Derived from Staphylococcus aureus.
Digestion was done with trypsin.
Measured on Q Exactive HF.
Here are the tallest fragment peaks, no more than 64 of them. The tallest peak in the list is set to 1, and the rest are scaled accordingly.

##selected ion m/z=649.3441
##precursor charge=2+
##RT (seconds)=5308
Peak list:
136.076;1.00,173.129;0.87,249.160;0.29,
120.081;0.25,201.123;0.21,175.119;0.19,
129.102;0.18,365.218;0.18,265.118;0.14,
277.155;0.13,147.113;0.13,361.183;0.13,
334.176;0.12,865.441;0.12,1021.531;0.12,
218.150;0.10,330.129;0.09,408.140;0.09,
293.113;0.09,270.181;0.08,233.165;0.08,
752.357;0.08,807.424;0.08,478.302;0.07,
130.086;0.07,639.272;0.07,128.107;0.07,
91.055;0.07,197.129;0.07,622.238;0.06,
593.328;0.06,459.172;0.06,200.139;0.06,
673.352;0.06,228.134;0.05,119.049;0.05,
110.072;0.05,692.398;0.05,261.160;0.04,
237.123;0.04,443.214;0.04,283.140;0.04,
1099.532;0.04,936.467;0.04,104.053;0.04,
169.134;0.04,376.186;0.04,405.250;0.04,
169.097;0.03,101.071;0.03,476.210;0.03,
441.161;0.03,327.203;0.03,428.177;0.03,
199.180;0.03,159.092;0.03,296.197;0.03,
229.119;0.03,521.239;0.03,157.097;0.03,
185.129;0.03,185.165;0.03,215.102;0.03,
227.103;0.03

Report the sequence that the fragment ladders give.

Precursor m/z = 649.3441, charge = 2+, neutral mass = 1296.674 Da.

From a start of water plus a proton (19.018), the y ions read from the C-terminal end:
y1 175.119: +156.101 = R
y ion 361.183: +186.064 = a gap, perhaps W, or A + D, or E + G
y ion 476.210: +115.027 = D
y ion 639.272: +163.062 = Y
y ion 752.357: +113.085 = L/I
y ion 865.441: +113.084 = L/I
y ion 1021.531: +156.090 = a gap, perhaps R, or G + V
Last y ion to whole peptide (MH+): 276.15 = a gap, perhaps L/I + Y

b ladder (N-terminus first), start = proton (1.007):
b2 277.155: +276.148 = a gap, perhaps L/I + Y
b3 334.176: +57.021 = G

From b 334.176, y 865.441 and the neutral mass: 99.07 = V

Putting the steps together: <gap 276.148>GVLLYD<gap 186.064>R. This is not a full sequence. Any L could be I.

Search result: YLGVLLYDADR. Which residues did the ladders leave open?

276.148: YL, 276.147 by calculation
186.064: AD, 186.064 by calculation
Peptide mass: 1296.671 Da (calculated).

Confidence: 0.99
Peak identities: {"175.119": "y1", "361.183": "y3", "476.210": "y4", "639.272": "y5", "752.357": "y6", "865.441": "y7", "1021.531": "y9", "277.155": "b2", "334.176": "b3", "249.160": "a2", "270.181": "LGV internal", "136.076": "imm. Y"}
Probably co-isolated: SIYEDVDIFAK/2 at m/z 650.32, with y1 147.113, b2 201.123, y2 218.150, y3 365.218, y4 478.302, y5 593.328, y6 692.398, y7 807.424, y8 936.467, y9 1099.532